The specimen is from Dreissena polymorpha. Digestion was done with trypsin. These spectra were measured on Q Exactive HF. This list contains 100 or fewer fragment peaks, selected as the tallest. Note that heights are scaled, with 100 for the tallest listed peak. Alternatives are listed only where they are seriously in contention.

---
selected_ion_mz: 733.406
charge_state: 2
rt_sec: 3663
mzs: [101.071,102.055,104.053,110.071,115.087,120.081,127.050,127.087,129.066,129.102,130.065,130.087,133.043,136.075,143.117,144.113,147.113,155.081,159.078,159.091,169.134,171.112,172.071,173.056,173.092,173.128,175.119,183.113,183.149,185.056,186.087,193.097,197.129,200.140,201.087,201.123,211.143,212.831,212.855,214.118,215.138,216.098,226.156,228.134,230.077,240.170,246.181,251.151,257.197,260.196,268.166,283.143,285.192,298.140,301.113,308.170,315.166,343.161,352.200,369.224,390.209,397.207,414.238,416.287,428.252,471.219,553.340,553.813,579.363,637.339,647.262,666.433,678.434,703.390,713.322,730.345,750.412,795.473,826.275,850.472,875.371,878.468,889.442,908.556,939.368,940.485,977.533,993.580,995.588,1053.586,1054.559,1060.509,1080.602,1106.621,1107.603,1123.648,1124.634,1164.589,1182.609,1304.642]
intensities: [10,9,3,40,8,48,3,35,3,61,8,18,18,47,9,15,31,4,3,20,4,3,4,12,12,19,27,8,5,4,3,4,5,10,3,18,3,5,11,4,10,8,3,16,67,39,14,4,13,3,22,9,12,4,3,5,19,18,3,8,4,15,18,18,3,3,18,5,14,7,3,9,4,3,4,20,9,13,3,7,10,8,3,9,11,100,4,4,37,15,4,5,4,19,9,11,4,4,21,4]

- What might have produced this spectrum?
  DGGLQSLELHGIVK, 0.99

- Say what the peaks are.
  147.11 = y1+ | 246.18 = y2+ | 416.29 = y4+ | 553.34 = y5+ | 666.43 = y6+ | 795.47 = y7+ | 908.56 = y8+ | 995.59 = y9+ | 1123.65 = y10+ | 173.06 = b2+ | 230.08 = b3+ | 343.16 = b4+ | 471.22 = b5+ | 129.10 = y1-H2O+ | 130.09 = y1-NH3+ | 1106.62 = y10-NH3+ | 553.81 = y10-NH3++ | 315.17 = a4+ | 228.13 = int GGL | 308.17 = int LHG | 101.07 = immonium Q | 102.06 = immonium E | 110.07 = immonium H

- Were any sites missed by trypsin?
  It has none.

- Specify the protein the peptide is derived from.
  Coatomer subunit delta (DPMN_076445, A0A9D3YJ31), residues 272 to 285.